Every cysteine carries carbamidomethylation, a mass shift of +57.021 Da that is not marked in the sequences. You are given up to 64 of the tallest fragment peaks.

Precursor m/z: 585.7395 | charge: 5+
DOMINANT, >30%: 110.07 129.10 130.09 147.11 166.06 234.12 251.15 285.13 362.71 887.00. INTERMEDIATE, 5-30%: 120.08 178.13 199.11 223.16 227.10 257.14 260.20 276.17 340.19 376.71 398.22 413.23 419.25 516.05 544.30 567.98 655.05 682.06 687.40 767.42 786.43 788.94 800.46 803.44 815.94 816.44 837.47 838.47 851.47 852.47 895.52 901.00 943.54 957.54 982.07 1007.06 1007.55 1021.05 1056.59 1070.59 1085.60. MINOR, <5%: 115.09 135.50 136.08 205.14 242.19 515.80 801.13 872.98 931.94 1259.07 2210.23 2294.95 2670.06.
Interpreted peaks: y1 at 147.11, y2 at 260.20, y17²⁺ at 982.07, y17³⁺ at 655.05, y18³⁺ at 687.40, y21³⁺ at 800.46, b2 at 251.15, b3 at 398.22, b6²⁺ at 376.71, y1-H2O at 129.10, y1-NH3 at 130.09, y2-H2O at 242.19, a2 at 223.16, int. PEL at 340.19, int. HFK at 413.23, immonium H at 110.07, immonium F at 120.08
Best match: IHFKPELPPERNQLIQRLPMGAVIK
Probability correct: 90%
Monoisotopic mass: 2923.6582 Da
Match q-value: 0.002
Protein: Amine oxidase [flavin-containing] A (Maoa, Q64133)
Protein's organism: Mus musculus
Observed mass: 2923.661 Da
Order not fixed by the main ion series: I1-H2, P5-E6, P9-V23

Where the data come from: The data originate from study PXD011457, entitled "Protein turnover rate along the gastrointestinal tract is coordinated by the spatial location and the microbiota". In terms of species, the sample is from Mus musculus. Conditions of this sample: fraction: SAX fraction pH 3. Digest: trypsin. The method of fragmentation was HCD.